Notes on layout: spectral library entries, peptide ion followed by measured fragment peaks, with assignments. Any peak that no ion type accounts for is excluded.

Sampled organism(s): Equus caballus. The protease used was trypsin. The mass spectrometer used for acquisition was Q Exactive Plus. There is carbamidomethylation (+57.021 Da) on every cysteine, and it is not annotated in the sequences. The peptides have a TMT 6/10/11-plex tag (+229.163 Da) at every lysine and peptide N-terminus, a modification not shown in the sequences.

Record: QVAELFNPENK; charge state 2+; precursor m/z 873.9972
101.071  72 imm Q / 102.055  91 imm E /
120.081  154 imm F / 230.170  999 tag ion /
330.236  110 a1 / 358.228  234 b1 /
376.275  132 y1 / 429.303  62 a2 /
457.297  205 b2 / 490.315  64 y2 /
528.335  70 b3 / 657.378  113 b4 /
716.414  130 y4 / 1031.569  69 b7 /
1219.664  117 y8
Probability: 0.99

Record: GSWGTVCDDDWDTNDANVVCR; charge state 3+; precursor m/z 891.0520
133.043  273 imm C(cam) / 158.091  77 y1-NH3 /
159.091  582 imm W / 175.118  268 y1 /
230.170  999 tag ion / 287.191  122 b1 /
335.148  320 y2 / 374.222  109 b2 /
434.218  274 y3 / 506.118  82 internal-CDDD /
533.282  110 y4 / 560.298  106 b3 /
617.318  110 b4 / 647.326  131 y5 /
690.374  132 a5 / 700.359  117 b5-H2O /
718.369  555 b5 / 817.438  286 b6 /
833.386  152 y7 / 947.426  95 y8 /
1048.465  179 y9 / 1146.486  81 y10-NH3 /
1163.511  221 y10 / 1207.522  75 b9 /
1322.530  192 b10
Probability: 0.98